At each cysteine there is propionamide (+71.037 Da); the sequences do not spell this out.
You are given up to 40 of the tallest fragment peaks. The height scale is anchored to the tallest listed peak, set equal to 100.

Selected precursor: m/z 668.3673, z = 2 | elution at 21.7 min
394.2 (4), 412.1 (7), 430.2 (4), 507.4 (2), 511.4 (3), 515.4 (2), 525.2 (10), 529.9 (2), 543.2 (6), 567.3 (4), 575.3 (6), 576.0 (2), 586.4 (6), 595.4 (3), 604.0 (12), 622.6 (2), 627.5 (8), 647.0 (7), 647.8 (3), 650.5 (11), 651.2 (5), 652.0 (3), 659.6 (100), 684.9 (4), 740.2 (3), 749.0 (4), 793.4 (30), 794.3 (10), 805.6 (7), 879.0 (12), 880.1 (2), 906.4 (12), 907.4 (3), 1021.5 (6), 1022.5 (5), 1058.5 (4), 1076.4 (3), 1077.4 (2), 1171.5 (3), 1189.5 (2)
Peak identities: 567.3 [y5+]; 793.4 [y7+]; 906.4 [y8+]; 1021.5 [y9+]; 575.3 [y10++]; 604.0 [y11++]; 543.2 [b5+]; 1076.4 [b10+]; 412.1 [b4-H2O+]; 525.2 [b5-H2O+]; 1058.5 [b10-H2O+]; 1171.5 [b11-H2O+]; 659.6 [precursor-H2O++]; 794.3 [y7+ isotope]; 907.4 [y8+ isotope]; 1022.5 [y9+ isotope]; 1077.4 [b10+ isotope]
Matches:
- EGKDLPEHAVLK, 99%
Mods: none
Monoisotopic mass: 1334.7194 Da
Protein: Heterogeneous nuclear ribonucleoprotein U (Hnrnpu, Q8VEK3)
Location: 600-611
Organism: Mus musculus
Observed mass: 1334.720 Da
Termini: one end was not made by the enzyme

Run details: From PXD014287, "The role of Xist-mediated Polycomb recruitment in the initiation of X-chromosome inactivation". Taxon: Mus musculus. The sample was digested using trypsin. MS/MS acquired on LTQ Orbitrap Velos. Low-resolution MS/MS; allow 0.5 m/z on fragment masses.